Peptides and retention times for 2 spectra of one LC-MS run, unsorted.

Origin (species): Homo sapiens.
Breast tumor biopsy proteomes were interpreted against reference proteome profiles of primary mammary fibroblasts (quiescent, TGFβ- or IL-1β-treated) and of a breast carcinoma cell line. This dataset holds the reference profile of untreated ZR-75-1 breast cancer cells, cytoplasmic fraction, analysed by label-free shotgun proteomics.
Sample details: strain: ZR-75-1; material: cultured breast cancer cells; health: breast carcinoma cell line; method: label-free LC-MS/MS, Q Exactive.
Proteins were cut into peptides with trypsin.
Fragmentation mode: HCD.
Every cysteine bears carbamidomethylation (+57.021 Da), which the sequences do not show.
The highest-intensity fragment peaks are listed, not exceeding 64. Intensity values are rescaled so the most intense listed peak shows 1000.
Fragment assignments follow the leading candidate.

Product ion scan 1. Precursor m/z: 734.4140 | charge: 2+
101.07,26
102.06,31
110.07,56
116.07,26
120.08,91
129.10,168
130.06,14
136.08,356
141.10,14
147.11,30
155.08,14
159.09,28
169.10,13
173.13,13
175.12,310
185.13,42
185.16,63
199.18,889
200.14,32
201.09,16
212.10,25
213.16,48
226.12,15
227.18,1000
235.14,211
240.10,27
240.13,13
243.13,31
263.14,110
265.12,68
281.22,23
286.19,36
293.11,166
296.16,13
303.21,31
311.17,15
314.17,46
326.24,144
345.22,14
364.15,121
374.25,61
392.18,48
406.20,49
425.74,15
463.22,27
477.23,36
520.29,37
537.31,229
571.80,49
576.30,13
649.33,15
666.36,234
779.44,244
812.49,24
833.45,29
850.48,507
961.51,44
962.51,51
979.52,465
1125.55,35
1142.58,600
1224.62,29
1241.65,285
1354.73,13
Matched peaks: 175.12 y1 +R; 303.21 y2 +K; 374.25 y3 +A; 537.31 y4 +Y; 666.36 y5 +E; 779.44 y6 +L; 850.48 y7 +A; 425.74 y7^2; 979.52 y8 +E; 1142.58 y9 +Y; 571.80 y9^2; 1241.65 y10 +V; 1354.73 y11 +L; 227.18 b2 +LL; 326.24 b3 +V; 286.19 y2-NH3; 520.29 y4-NH3; 649.33 y5-NH3; 833.45 y7-NH3; 961.51 y8-H2O; 1125.55 y9-NH3; 1224.62 y10-NH3; 199.18 a2; 185.13 internal AL; 185.16 internal LV-CO; 200.14 internal AK; 201.09 internal EA; 213.16 internal LV; 235.14 internal VY-CO; 243.13 internal LE; 263.14 internal VY; 265.12 internal YE-CO; 293.11 internal YE; 296.16 internal EAL-H2O; 314.17 internal EAL; 364.15 internal YEA; 392.18 internal VYE; 406.20 internal LEY; 463.22 internal VYEA; 477.23 internal YEAL; 102.06 immonium E; 136.08 immonium Y; 962.51 y8-H2O iso1
Call: LLVYEALEYAKR (0.99)
RT: 120.9 min

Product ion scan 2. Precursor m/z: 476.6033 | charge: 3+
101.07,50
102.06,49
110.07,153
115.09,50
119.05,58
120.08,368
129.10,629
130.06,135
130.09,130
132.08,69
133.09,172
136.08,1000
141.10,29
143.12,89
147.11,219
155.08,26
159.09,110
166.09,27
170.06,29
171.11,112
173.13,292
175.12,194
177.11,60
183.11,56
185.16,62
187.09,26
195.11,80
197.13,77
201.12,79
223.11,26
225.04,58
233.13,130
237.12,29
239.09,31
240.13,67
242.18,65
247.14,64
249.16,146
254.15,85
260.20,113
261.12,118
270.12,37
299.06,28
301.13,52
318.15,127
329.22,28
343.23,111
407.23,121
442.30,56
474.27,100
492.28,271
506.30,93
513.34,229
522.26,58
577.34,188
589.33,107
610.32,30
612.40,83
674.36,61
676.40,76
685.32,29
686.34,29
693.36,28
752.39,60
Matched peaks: 147.11 y1 +K; 260.20 y2 +L; 407.23 y3 +M(+15.99); 506.30 y4 +V; 577.34 y5 +A; 676.40 y6 +V; 201.12 b2 +SL; 329.22 b3 +K; 492.28 b4 +Y; 589.33 b5 +P; 752.39 b6 +Y; 129.10 y1-H2O; 130.09 y1-NH3; 242.18 y2-H2O; 343.23 y3-CH4SO; 442.30 y4-CH4SO; 513.34 y5-CH4SO; 612.40 y6-CH4SO; 183.11 b2-H2O; 474.27 b4-H2O; 173.13 a2; 318.15 internal AVM(+15.99); 136.08 immonium Y
Call: SLKYPYVAVM(+15.99)LK (0.99)
RT: 85.4 min